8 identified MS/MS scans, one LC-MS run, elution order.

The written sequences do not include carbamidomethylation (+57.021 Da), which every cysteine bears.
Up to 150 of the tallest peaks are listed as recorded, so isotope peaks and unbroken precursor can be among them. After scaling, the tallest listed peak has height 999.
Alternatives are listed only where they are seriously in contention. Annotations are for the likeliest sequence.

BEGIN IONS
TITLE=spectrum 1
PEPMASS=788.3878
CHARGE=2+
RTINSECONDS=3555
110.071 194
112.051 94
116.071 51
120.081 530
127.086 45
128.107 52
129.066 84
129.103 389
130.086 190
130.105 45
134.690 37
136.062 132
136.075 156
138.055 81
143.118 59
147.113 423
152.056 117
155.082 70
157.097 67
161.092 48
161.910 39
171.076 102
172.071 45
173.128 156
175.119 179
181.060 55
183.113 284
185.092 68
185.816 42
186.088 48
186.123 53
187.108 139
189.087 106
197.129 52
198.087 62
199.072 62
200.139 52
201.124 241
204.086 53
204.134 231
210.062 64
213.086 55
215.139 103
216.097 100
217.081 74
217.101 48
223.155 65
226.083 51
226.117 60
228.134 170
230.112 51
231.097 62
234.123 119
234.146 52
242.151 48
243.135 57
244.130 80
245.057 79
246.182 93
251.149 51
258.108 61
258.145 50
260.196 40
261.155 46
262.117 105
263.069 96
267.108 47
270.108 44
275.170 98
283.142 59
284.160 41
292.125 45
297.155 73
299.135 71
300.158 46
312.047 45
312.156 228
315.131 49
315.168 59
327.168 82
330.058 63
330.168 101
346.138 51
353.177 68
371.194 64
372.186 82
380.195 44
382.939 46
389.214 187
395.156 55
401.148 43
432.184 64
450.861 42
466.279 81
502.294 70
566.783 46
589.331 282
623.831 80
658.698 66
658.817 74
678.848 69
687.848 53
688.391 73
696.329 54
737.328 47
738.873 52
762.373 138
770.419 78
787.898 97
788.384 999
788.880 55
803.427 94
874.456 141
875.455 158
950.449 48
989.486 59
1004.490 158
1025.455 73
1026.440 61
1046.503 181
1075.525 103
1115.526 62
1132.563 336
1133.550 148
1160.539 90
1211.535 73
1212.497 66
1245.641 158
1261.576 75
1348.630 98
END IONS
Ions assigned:
ion	m/z
precursor^2	788.38
y1	147.11
y1-H2O	129.10
y6	589.33
y2	204.13
y1-NH3	130.09
y4	389.21
y11	1046.50
b3	228.13
y9+i	875.46
y9	874.46
y2-NH3	187.11
y14	1348.63
y3	275.17
y8	803.43
y12	1160.54
b2	129.07
y4-NH3	372.19
internal-GVS	244.13
y7	688.39
b4-H2O	297.16
y5	502.29
internal-GVS-H2O	226.12
b4	315.17
y10	989.49
precursor^2+i	788.88
y2-H2O	186.12
a3	200.14
y3-NH3	258.15
y1-H2O+i	130.11
Best candidate: AGVSTNGDADVSLNAGK
Match confidence: secure
Modifications: none
Share of listed intensity explained: 36%
Backbone bonds with an ion: 15 of 16

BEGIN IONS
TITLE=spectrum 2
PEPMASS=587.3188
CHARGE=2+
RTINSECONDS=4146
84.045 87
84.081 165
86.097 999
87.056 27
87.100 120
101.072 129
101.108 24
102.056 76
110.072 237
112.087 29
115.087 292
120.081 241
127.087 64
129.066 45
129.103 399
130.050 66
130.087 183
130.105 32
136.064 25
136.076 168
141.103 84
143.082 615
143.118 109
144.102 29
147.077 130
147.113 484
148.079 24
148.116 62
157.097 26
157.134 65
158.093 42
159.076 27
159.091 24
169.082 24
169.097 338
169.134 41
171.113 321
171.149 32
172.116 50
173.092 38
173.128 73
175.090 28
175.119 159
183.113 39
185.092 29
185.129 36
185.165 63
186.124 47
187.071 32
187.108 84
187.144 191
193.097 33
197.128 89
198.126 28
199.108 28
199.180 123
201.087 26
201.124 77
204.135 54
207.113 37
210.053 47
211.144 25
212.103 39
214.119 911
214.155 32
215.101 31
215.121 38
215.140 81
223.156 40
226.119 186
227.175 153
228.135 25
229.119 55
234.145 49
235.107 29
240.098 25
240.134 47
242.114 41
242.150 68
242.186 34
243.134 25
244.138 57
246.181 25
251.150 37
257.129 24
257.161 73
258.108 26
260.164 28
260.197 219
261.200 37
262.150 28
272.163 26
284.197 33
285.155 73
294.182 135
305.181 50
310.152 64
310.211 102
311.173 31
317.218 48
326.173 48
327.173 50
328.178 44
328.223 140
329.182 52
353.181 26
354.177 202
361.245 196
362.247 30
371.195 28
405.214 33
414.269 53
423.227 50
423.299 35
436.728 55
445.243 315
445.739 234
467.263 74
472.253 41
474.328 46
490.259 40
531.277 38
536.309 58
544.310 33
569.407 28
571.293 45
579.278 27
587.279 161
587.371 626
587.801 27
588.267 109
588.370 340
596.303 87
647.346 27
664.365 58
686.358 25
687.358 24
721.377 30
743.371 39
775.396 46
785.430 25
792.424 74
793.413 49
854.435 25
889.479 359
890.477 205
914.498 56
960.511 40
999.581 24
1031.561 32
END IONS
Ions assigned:
ion	m/z
immonium L/I	86.10
b3	214.12
b2	143.08
y1	147.11
y1-H2O	129.10
y7	889.48
internal-AP	169.10
y7^2	445.24
a2	115.09
immonium F	120.08
y7+i	890.48
internal-PQQ	354.18
internal-PQ	226.12
y1-NH3	130.09
immonium K-NH3	84.08
y2	294.18
immonium Q	101.07
immonium L/I+i	87.10
immonium E-H2O	84.05
internal-PQQLE	596.30
internal-AP-CO	141.10
internal-LE-CO	215.14
immonium E	102.06
y6	792.42
internal-PQQL	467.26
a4	257.16
b4	285.16
internal-QL	242.15
y1+i	148.12
y4	536.31
y5	664.37
y7-NH3^2	436.73
y3	423.23
a3	186.12
internal-AAP	240.13
y6-NH3	775.40
y8-NH3^2	472.25
y8	960.51
internal-PQQLEF	743.37
b3+i	215.12
y3-H2O	405.21
y1-H2O+i	130.11
y9	1031.56
internal-QL-CO	214.16
internal-AAAP	311.17
internal-QLE	371.20
internal-PQ-CO	198.13
y5-NH3	647.35
internal-QLE-H2O	353.18
internal-LE	243.13
immonium K	101.11
Best candidate: AAAAPQQLEFK
Match confidence: secure
Modifications: none
Share of listed intensity explained: 54%
Backbone bonds with an ion: 9 of 10

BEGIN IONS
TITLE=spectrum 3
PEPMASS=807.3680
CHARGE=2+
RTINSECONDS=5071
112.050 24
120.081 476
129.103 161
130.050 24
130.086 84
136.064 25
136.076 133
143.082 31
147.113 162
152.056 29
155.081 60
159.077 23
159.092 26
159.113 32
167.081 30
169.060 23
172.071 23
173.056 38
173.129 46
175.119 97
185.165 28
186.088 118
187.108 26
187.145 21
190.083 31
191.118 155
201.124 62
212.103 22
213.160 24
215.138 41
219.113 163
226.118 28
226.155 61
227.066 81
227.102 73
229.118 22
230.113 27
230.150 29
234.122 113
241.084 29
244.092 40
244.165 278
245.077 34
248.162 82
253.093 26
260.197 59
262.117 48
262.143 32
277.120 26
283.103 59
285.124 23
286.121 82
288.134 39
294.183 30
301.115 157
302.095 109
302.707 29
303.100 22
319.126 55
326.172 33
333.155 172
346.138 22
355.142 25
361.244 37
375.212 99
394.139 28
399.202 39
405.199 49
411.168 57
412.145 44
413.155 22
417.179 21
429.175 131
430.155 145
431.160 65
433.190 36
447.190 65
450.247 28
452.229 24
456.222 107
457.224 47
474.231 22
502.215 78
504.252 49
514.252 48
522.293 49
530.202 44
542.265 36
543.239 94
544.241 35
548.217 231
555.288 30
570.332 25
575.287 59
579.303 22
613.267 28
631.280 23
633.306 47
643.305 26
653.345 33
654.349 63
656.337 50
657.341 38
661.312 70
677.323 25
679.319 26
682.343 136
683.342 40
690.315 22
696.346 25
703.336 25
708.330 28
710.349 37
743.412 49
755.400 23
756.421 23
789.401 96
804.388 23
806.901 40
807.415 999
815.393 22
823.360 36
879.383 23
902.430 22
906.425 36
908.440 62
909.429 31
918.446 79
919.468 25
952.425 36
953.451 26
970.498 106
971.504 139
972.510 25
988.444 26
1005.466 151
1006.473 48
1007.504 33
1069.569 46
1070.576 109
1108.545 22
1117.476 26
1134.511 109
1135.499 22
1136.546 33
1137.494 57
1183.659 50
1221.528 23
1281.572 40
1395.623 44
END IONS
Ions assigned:
ion	m/z
immonium F	120.08
y2	244.17
b3	333.16
b2	219.11
y1	147.11
y1-H2O	129.10
a2	191.12
y9	1005.47
y10	1134.51
y3	375.21
y1-NH3	130.09
y8	918.45
y2-H2O	226.16
y5	575.29
y4	504.25
y9+i	1006.47
y12	1395.62
y11	1281.57
y9-NH3	988.44
y10-NH3	1117.48
y6	703.34
y7	804.39
b11-H2O	1221.53
Best candidate: FANFESNTQAEMPK
Match confidence: secure
Modifications: none
Share of listed intensity explained: 26%
Backbone bonds with an ion: 12 of 13

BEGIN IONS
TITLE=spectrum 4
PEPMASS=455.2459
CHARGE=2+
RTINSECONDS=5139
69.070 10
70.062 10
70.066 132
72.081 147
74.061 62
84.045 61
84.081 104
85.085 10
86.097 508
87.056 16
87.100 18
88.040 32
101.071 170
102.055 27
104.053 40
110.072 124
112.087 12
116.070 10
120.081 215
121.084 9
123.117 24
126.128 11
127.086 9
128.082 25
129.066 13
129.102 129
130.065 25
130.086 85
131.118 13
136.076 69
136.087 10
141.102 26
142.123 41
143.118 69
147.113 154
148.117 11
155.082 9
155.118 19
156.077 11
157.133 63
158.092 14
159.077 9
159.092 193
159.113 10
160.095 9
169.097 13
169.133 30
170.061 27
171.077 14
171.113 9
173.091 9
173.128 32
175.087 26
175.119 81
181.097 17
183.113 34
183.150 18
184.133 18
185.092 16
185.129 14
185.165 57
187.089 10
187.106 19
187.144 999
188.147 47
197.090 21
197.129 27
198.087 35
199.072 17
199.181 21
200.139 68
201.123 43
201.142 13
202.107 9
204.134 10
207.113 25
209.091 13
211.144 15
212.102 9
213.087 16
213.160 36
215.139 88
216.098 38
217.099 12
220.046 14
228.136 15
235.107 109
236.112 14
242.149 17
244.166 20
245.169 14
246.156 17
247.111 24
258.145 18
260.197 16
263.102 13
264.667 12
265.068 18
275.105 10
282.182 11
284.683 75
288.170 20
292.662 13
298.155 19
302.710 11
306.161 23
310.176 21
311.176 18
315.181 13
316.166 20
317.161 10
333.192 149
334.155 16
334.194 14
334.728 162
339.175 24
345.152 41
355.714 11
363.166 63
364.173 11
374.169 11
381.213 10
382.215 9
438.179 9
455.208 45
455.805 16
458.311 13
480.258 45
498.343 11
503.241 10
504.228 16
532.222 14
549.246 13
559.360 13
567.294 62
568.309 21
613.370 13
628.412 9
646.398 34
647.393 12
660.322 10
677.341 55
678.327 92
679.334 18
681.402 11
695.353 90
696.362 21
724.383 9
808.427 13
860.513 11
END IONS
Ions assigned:
ion	m/z
a2	187.14
immonium L/I	86.10
immonium F	120.08
immonium W	159.09
immonium Q	101.07
y1	147.11
y2	333.19
y1-H2O	129.10
internal-SF	235.11
immonium K-NH3	84.08
y5-NH3	678.33
y5	695.35
b2	215.14
y1-NH3	130.09
internal-QSF	363.17
y4	567.29
a1	74.06
immonium Q-NH3	84.05
y5-H2O	677.34
a2+i	188.15
y3	480.26
internal-QS	216.10
internal-QS-H2O	198.09
b2-H2O	197.13
internal-SF-CO	207.11
y5-H2O^2	339.18
internal-FW-CO	306.16
y5+i	696.36
y2-NH3	316.17
y5-NH3+i	679.33
immonium L/I+i	87.10
internal-IQ	242.15
internal-FW	334.16
internal-SF+i	236.11
y2+i	334.19
y2-H2O	315.18
internal-QSFW	549.25
y6	808.43
internal-SF-H2O	217.10
internal-QSF+i	364.17
y1+i	148.12
immonium K-NH3+i	85.09
immonium F+i	121.08
immonium W+i	160.10
Best candidate: TIQSFWK
Match confidence: secure
Modifications: none
Share of listed intensity explained: 59%
Backbone bonds with an ion: 6 of 6

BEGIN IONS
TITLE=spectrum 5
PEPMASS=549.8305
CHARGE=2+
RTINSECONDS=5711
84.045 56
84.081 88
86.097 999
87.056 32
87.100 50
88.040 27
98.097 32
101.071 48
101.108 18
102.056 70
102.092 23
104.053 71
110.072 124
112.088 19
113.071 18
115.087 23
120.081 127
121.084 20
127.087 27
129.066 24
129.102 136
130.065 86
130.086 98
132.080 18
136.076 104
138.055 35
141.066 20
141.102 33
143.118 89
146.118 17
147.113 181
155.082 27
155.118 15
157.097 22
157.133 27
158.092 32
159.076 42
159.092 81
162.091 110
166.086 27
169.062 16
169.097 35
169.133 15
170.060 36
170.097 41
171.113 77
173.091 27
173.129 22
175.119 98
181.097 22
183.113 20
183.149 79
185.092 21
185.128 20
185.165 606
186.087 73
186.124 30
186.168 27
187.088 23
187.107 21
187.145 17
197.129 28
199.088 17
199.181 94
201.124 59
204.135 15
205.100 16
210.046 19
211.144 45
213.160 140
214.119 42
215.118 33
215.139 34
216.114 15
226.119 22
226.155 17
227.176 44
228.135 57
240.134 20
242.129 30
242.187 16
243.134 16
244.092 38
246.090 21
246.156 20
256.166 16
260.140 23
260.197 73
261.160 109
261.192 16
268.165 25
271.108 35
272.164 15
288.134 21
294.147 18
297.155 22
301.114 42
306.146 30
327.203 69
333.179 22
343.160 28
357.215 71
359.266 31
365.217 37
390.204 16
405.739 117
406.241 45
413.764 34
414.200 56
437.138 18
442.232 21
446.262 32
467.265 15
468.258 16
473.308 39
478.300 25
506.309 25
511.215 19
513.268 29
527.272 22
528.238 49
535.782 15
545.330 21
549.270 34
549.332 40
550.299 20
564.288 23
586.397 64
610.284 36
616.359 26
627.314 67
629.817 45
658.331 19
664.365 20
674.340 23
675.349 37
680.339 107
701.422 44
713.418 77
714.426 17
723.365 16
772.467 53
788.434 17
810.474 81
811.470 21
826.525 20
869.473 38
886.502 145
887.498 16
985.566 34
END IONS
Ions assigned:
ion	m/z
immonium L/I	86.10
a2	185.17
y1	147.11
y8	886.50
b2	213.16
y1-H2O	129.10
y1-NH3	130.09
immonium K-NH3	84.08
y2	260.20
b3	327.20
y5	586.40
internal-NADL	414.20
immonium L/I+i	87.10
y6	701.42
internal-NAD	301.11
y4	473.31
y8-NH3	869.47
y9	985.57
immonium N	87.06
y3	359.27
b5	513.27
internal-DLN	343.16
a2+i	186.17
immonium D	88.04
internal-DLNV	442.23
immonium K	101.11
b7-NH3	723.37
y2-H2O	242.19
y8+i	887.50
Best candidate: IVNADLNVLK
Match confidence: secure
Modifications: none
Share of listed intensity explained: 41%
Backbone bonds with an ion: 9 of 9

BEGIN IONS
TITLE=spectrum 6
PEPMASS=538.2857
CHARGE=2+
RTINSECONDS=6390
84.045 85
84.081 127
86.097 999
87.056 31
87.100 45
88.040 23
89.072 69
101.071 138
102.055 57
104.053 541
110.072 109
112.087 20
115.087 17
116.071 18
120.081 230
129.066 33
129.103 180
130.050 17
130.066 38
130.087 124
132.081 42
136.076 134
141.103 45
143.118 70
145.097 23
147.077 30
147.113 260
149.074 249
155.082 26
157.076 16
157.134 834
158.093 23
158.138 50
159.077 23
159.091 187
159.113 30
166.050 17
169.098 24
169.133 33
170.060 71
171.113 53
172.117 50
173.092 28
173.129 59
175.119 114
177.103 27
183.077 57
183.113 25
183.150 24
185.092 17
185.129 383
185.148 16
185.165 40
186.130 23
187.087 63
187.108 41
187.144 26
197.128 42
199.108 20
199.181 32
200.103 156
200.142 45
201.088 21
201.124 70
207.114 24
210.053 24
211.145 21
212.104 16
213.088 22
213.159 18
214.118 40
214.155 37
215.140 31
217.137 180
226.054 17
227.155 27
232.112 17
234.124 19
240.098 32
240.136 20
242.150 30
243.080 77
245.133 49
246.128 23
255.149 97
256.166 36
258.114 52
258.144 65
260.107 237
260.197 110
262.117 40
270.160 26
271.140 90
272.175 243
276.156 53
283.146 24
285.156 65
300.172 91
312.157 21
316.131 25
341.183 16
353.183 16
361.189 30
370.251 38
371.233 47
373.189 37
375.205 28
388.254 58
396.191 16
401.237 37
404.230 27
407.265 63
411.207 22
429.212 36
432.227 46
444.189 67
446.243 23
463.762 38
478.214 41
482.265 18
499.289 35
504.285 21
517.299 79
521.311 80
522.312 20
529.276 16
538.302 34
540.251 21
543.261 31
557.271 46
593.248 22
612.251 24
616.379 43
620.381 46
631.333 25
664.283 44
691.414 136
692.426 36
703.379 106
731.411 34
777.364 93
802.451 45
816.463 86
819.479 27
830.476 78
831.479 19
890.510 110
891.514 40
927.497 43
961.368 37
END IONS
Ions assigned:
ion	m/z
immonium L/I	86.10
immonium M	104.05
y1	147.11
b2	260.11
immonium W	159.09
y1-H2O	129.10
immonium Q	101.07
immonium K-NH3	84.08
y1-NH3	130.09
y2	260.20
y5	703.38
y6	816.46
immonium E-H2O	84.05
y4	517.30
b2-NH3	243.08
internal-WEQ	444.19
y3	388.25
immonium E	102.06
y3-NH3	371.23
internal-QLWE	557.27
immonium L/I+i	87.10
y7-NH3	927.50
y7-H2O^2	463.76
b3	373.19
internal-LWE	429.21
y4-H2O	499.29
a2	232.11
precursor-H2O^2	529.28
Best candidate: MQLWEQLK
Match confidence: secure
Modifications: none
Share of listed intensity explained: 36%
Backbone bonds with an ion: 6 of 7

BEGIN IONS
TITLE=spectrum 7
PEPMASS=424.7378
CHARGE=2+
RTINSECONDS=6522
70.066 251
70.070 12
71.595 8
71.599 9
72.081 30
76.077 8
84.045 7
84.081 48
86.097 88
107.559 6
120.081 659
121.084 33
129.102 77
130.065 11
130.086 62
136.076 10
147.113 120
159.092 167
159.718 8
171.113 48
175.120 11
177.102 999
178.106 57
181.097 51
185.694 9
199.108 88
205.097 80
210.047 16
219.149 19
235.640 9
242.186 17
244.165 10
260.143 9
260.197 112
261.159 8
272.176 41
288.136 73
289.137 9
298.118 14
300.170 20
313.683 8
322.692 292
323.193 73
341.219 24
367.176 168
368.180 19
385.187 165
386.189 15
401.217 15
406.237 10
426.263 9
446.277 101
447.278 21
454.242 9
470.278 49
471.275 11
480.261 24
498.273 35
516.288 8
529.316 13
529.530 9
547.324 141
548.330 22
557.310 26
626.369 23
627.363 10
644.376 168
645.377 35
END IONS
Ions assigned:
ion	m/z
a2	177.10
immonium F	120.08
y5^2	322.69
immonium P	70.07
y5	644.38
immonium W	159.09
b4-H2O	385.19
y4	547.32
y1	147.11
y2	260.20
y3	446.28
internal-PT	199.11
immonium L/I	86.10
b2	205.10
y1-H2O	129.10
internal-TW	288.14
y5^2+i	323.19
y1-NH3	130.09
a2+i	178.11
internal-PT-H2O	181.10
immonium K-NH3	84.08
internal-PT-CO	171.11
internal-WL-CO	272.18
internal-PTWL	498.27
y5+i	645.38
immonium F+i	121.08
y5-H2O	626.37
y4+i	548.33
y3+i	447.28
internal-WL	300.17
y2-H2O	242.19
internal-TWL	401.22
b4-H2O+i	386.19
y4-H2O	529.32
internal-TW+i	289.14
y5-H2O^2	313.68
Best candidate: GFPTWLK
Match confidence: secure
Modifications: none
Share of listed intensity explained: 88%
Backbone bonds with an ion: 5 of 6

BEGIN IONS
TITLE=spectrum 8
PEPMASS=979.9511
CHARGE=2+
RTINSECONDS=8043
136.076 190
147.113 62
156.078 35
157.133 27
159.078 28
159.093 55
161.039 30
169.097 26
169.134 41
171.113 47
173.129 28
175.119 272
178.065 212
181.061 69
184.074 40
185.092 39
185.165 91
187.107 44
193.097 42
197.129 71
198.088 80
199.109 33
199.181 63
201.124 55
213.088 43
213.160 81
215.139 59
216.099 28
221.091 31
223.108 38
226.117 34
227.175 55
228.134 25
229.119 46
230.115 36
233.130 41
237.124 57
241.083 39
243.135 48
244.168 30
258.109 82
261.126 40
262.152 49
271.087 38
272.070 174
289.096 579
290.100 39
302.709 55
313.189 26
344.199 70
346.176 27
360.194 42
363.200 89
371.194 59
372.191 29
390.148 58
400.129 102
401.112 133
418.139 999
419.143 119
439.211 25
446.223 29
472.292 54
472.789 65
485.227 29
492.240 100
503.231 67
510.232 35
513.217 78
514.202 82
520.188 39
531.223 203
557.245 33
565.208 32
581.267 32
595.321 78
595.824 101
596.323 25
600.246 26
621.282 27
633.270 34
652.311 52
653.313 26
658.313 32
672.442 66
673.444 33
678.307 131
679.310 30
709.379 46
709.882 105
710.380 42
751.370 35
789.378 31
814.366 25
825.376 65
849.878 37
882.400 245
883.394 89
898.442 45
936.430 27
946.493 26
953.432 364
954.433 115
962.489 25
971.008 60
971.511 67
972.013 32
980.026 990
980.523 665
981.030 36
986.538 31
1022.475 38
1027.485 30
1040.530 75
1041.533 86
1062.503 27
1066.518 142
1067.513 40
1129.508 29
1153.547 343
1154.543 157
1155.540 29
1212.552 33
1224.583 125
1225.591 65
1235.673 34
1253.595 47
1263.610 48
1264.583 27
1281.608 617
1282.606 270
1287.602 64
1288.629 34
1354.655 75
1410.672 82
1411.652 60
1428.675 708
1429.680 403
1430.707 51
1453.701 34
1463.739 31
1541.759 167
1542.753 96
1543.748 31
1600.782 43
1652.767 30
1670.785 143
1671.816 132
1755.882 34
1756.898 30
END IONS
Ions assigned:
ion	m/z
b3	418.14
y14	1428.68
b2	289.10
y14+i	1429.68
y9	953.43
y11	1153.55
y1	175.12
y8	882.40
b4	531.22
b2-NH3	272.07
y15	1541.76
y11+i	1154.54
y16	1670.79
y10	1066.52
b3-NH3	401.11
y6	678.31
y12	1224.58
b3+i	419.14
y9+i	954.43
b3-H2O	400.13
y4	492.24
y15+i	1542.75
y3	363.20
y14-H2O	1410.67
internal-QE	258.11
b4-NH3	514.20
internal-GAS-H2O	198.09
b4-H2O	513.22
a4	503.23
y12+i	1225.59
y7	825.38
y14-NH3	1411.65
internal-QEI	371.19
internal-EI-CO	215.14
a3	390.15
internal-SI	201.12
y2	262.15
internal-EI	243.14
y10+i	1067.51
b2+i	290.10
b2-H2O	271.09
internal-QE-CO	230.12
y15+2i	1543.75
y6+i	679.31
y11+2i	1155.54
internal-GAS	216.10
internal-AS	159.08
internal-SI-CO	173.13
y5	621.28
y3-NH3	346.18
Best candidate: CQEIFGASIAGFGEETSR
Match confidence: secure
Modifications: only the fixed ones
Share of listed intensity explained: 50%
Backbone bonds with an ion: 15 of 17

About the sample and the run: The study's record names Caenorhabditis elegans and Homo sapiens. For digestion, trypsin was used. MS instrument: Q Exactive HF | fragmentation: HCD.